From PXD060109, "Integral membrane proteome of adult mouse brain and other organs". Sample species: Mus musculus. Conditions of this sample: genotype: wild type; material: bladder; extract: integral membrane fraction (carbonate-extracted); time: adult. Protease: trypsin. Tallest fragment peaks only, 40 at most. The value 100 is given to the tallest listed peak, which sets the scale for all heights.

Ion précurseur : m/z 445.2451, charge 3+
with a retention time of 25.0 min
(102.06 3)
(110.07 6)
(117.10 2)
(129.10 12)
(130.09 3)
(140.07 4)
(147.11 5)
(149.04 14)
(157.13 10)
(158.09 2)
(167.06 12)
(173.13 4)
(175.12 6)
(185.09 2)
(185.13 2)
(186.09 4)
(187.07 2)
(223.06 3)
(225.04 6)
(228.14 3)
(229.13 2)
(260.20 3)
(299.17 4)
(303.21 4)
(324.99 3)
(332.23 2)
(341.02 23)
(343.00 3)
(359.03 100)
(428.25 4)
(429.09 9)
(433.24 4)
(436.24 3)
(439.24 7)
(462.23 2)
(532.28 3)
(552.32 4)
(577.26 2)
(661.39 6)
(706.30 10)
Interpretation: ETGEHLVHVK(+57.02)K (30%) / other (70%)
Ions assigned:
mz,ion
102.06,a1
110.07,immonium H
129.10,y1-H2O
130.09,y1-NH3
147.11,y1
332.23,y2
439.24,p-H2O+++
552.32,y9++